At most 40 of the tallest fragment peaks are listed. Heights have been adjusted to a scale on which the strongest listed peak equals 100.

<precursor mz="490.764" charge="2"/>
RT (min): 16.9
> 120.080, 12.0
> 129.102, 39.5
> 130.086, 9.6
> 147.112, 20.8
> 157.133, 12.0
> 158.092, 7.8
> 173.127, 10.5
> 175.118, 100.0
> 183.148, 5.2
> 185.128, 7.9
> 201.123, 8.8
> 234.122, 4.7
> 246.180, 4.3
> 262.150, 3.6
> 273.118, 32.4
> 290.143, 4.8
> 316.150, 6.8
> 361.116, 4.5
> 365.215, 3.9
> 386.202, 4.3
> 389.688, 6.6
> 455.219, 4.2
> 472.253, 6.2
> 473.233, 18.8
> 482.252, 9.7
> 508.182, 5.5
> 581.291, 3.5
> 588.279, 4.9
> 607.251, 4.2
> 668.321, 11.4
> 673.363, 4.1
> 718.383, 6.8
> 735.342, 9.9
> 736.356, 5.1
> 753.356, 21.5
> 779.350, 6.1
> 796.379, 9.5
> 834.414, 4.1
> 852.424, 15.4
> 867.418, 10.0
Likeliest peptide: KVC(+57.02)EAFVK (prob. 0.99)
Molecular formula: C44H73N11O12S | Calculated mass: 979.5161 Da | Share of listed intensity explained: 34% | Cleavages seen: 5 of 7 | Protein: Probable glycerol-3-phosphate dehydrogenase 2 (gpdh-2, P34517) | Location: 315-322 | Precursor neutral mass: 979.513 Da | Residues whose order the peaks leave open: C3-A5
Peak annotations:
Imm-F	120.080
y1-H2O+	129.102
y1-NH3+	130.086
y1+	147.112
y2+	246.180
int C(+57.02)EA	361.116
prec-NH3++	482.252
int C(+57.02)EAF	508.182
b5+	588.279
b6+	735.342
y6+	753.356
b7+	834.414
y7+	852.424

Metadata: Sampled organism(s): Caenorhabditis elegans. Sample conditions: material: embryos; treatment: heat stress (26 °C); extract: GFP-Trap immunoprecipitation. Cleaved with trypsin. For these measurements the instrument was Orbitrap Exploris 480 and fragmentation was done by HCD.